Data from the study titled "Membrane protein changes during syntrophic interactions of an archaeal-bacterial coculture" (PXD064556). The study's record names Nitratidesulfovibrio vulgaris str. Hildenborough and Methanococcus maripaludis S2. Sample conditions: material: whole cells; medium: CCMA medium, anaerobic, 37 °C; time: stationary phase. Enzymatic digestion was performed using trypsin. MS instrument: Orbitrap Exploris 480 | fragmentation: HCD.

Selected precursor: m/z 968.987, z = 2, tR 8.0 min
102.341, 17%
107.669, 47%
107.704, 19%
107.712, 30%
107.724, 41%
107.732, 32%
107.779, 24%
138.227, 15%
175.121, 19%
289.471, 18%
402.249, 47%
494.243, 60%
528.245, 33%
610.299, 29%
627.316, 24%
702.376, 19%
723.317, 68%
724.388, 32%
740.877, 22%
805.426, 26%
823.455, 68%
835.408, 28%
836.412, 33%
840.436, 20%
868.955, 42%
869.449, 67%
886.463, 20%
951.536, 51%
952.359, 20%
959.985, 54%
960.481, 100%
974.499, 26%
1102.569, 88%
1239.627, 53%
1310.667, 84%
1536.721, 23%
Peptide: AEGAQAVAHGATGKGNDQVR
Posterior probability: 99%
Lower-ranked matches: none in contention
Modifications: none
Chemical formula: C78H129N29O29
Calculated mass: 1935.9511 Da
Share of listed intensity explained: 53%
Protein match: Argininosuccinate synthase (argG, P61522)
Protein positions: 109-128
Organism: Nitratidesulfovibrio vulgaris
What each peak is:
175.121: y1
402.249: y3
974.499: y9
1102.569: y11
1239.627: y12
1310.667: y13
740.877: y15^2
840.436: y17^2
868.955: y18^2
528.245: b6
627.316: b7
835.408: b9
610.299: b7-NH3
959.985: parent-H2O^2
960.481: parent-NH3^2
869.449: y18^2 M+1